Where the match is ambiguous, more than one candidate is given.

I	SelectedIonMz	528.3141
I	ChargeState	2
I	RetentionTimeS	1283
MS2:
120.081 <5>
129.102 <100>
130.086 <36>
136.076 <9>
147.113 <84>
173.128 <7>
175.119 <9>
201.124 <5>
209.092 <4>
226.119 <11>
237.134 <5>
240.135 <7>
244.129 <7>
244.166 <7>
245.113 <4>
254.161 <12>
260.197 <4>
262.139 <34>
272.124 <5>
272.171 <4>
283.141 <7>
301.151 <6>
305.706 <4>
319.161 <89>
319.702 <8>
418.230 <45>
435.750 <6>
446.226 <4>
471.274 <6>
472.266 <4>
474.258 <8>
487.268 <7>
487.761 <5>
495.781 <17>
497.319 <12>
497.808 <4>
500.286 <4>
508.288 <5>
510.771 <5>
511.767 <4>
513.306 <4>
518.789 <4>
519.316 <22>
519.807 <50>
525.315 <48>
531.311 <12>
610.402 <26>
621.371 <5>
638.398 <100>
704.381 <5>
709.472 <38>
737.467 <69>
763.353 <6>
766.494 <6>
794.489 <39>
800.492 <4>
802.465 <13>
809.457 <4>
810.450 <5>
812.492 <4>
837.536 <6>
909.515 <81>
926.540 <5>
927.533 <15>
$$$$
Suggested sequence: PRASIIVGDK - very high
Monoisotopic mass: 1054.6135 Da
Matched intensity: 77%
Cleavages seen: 6 of 9
Order taken from the database: P1-R2, A3-I5
What each peak is: 129.102 = y1-H2O, 130.086 = y1-NH3, 147.113 = y1, 173.128 = internal-SI-CO, 201.124 = internal-SI, 237.134 = b2-NH3, 244.129 = y2-H2O, 245.113 = y2-NH3, 254.161 = b2, 262.139 = y2, 272.124 = internal-VGD, 301.151 = y3-H2O, 319.161 = y3, 319.702 = b6(2+), 418.230 = y4, 471.274 = y9-NH3(2+), 497.319 = a5, 508.288 = b5-NH3, 513.306 = y5-H2O, 525.315 = b5, 531.311 = y5, 610.402 = a6, 621.371 = b6-NH3, 638.398 = b6, 709.472 = a7, 737.467 = b7, 766.494 = a8, 794.489 = b8, 802.465 = y8, 909.515 = b9

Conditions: Sample details: run type: standard. Peptide fragmentation: HCD. Source: synthetic peptides.